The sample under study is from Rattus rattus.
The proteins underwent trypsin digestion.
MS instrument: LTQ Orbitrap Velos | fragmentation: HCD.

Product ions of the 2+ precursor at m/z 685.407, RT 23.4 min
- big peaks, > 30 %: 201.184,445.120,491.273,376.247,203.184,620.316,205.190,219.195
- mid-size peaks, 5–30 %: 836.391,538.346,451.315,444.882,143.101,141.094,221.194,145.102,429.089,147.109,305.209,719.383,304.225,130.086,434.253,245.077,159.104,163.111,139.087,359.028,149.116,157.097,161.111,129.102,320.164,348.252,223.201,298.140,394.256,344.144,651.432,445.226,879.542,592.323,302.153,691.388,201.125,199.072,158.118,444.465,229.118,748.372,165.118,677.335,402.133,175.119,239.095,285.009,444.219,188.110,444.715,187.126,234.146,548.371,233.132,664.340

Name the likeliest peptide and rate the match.
[+304.2054]-EGEVISK[+304.2054] 0.99

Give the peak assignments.
451.315 y1 +K[+304.2054]
538.346 y2 +S
651.432 y3 +I
879.542 y5 +EV
434.253 b1 +[+304.2054]-E
491.273 b2 +G
620.316 b3 +E
719.383 b4 +V
592.323 a3
691.388 a4
305.209 tag ion

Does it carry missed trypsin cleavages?
None present.

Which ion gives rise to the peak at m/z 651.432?
The signal at m/z 651.432 corresponds to y3, namely the last 3 residues (ISK), charge 1+.

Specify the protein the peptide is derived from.
Voltage-dependent L-type calcium channel subunit beta-2 (Cacnb2, Q8VGC3, Rattus norvegicus), residues 633 to 639.